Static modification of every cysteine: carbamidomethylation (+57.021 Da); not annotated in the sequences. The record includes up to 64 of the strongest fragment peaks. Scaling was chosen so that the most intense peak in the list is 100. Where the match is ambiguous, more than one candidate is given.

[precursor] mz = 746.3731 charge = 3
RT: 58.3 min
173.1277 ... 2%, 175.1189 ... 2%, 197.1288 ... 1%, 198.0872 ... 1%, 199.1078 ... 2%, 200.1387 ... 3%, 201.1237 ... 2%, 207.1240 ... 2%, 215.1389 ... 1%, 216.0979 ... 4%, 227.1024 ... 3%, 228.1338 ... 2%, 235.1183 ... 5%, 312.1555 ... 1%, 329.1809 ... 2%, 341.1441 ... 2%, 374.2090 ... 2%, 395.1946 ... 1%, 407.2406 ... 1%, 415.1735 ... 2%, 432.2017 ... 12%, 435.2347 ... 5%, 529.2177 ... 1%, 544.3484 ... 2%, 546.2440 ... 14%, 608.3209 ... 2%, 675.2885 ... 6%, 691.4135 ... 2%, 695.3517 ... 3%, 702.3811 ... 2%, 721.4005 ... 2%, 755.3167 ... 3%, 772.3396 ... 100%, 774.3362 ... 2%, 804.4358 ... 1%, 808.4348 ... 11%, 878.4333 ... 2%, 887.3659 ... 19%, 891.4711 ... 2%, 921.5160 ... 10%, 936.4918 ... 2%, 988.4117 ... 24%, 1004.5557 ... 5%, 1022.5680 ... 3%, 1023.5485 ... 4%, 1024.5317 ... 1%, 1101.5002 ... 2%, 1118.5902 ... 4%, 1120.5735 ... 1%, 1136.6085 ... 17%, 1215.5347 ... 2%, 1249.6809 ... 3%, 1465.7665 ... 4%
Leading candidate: LSPHPYLLTNLTDPENPCR, very strong
Chemical formula: C98H153N27O31S
Precursor error: +1.3 ppm
Intensity explained: 93%
Backbone bonds with an ion: 14 of 18
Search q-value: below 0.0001
Source protein: Ribosomal RNA-processing protein 43 (SMACR_02888, A0A8S8ZH46)
Taxon: Sordaria macrospora
Observed mass: 2236.097 Da
Stretches of unproven order: L1-S2, P3-H4, P5-Y6, P17-C18
Ions assigned:
173.1277: a2
175.1189: y1
197.1288: internal LT-H2O
198.0872: internal TN-H2O
199.1078: internal PE-CO
200.1387: internal NL-CO
201.1237: b2
207.1240: internal PH-CO
215.1389: internal LT
216.0979: internal TN
227.1024: internal PE
228.1338: internal NL
235.1183: internal PH
329.1809: internal LTN
341.1441: internal PEN
374.2090: internal PYL
407.2406: a4
415.1735: y3-NH3
432.2017: y3
435.2347: b4
529.2177: y4-NH3
546.2440: y4
608.3209: internal PHPYL
675.2885: y5
695.3517: b6
702.3811: internal PYLLTN
721.4005: internal PHPYLL
755.3167: y6-NH3
772.3396: y6
808.4348: b7
887.3659: y7
921.5160: b8
988.4117: y8
1004.5557: b9-H2O
1022.5680: b9
1101.5002: y9
1118.5902: b10-H2O
1136.6085: b10
1215.5347: y10
1249.6809: b11
1465.7665: b13

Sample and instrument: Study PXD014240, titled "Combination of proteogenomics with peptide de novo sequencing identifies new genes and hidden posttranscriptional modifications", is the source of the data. This sample is of Sordaria macrospora origin. Recorded for this sample: strain: R19027 (wild type); genotype: wild type; genome: PRJNA391581; material: mycelium; time: 7 days; medium: BMM liquid medium; method: trypsin digestion, pH 8. Proteins were proteolysed with trypsin.